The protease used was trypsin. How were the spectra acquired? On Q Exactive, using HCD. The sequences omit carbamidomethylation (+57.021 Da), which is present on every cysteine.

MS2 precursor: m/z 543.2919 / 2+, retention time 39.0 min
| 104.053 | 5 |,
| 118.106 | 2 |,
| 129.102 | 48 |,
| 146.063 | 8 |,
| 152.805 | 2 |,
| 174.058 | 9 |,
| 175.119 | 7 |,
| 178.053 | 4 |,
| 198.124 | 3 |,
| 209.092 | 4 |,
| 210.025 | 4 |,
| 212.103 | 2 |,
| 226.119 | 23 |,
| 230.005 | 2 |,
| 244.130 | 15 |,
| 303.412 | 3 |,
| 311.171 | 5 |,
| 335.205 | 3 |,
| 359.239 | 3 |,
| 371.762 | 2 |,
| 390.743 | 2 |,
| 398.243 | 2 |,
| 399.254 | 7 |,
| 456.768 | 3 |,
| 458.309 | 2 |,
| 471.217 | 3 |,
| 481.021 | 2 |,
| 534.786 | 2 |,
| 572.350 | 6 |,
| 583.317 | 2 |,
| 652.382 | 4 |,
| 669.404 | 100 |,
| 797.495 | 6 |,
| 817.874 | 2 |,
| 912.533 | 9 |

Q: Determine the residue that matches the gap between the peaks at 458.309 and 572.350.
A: The separation is 114.041, consistent with asparagine (N) at residue mass 114.043.

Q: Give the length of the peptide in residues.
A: The peptide is 9 residues long.

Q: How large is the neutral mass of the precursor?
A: 1084.569 Da, where the mass equals 2 times (m/z − 1.00728).

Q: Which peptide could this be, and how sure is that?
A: [Acetyl]-MDKPNVLAR (confidence 99%)

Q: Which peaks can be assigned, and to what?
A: 175.119 (y1), 359.239 (y3), 458.309 (y4), 572.350 (y5), 669.404 (y6), 335.205 (y6(2+)), 797.495 (y7), 399.254 (y7(2+)), 912.533 (y8), 456.768 (y8(2+)), 174.058 (b1), 652.382 (y6-NH3), 390.743 (y7-NH3(2+)), 146.063 (a1), 212.103 (internal PN), 244.130 (internal DK), 311.171 (internal PNV), 104.053 (Imm-M)

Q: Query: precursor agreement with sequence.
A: Expected m/z 543.2922; deviation -0.6 ppm.

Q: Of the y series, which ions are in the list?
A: y1, y3, y4, y5, y6, y7 and y8.